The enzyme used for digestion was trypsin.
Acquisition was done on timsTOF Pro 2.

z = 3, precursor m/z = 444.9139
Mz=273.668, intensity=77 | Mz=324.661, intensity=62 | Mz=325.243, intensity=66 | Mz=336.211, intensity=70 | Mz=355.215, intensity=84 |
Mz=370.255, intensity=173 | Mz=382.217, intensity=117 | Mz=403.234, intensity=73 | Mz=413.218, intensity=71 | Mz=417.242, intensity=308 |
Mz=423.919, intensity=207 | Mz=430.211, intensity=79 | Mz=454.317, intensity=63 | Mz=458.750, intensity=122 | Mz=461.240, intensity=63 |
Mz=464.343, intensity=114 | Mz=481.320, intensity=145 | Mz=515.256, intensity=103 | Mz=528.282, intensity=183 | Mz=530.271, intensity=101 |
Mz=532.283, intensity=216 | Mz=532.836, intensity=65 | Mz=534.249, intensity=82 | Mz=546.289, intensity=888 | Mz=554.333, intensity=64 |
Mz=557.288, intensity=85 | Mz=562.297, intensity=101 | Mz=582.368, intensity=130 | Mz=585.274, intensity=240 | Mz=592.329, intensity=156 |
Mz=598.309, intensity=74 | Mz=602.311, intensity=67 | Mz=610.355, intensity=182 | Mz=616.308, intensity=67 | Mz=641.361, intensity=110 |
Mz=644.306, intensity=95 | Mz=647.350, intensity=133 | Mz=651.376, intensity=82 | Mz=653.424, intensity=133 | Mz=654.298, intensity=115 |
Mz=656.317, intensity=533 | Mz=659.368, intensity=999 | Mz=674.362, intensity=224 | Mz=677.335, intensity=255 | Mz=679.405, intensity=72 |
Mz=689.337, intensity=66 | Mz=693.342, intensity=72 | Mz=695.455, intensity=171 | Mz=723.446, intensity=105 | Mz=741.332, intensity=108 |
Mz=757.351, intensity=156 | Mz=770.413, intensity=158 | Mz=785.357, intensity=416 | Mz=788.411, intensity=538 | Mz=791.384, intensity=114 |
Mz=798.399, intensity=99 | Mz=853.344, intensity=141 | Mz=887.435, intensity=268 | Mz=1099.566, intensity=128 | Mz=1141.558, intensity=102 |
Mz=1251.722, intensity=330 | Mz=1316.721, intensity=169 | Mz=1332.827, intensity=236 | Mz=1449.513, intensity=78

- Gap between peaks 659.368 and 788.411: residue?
  The separation is 129.043, consistent with glutamate (E) at residue mass 129.043.

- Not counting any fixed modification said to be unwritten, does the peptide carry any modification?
  Yes, as follows: oxidation on M3.

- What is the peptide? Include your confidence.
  {"RLM(+15.99)KELEEIR": 0.99}

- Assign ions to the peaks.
  - y3+, 417.24
- y4+, 546.29
- y5+, 659.37
- y6+, 788.41
- y8++, 532.28
- b5+, 674.36
- b7++, 458.75
- y4-H2O+, 528.28
- y5-H2O+, 641.36
- b4-CH4SO+, 481.32
- b6-CH4SO+, 723.45
- b6-NH3+, 770.41

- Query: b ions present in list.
  b5 and b7.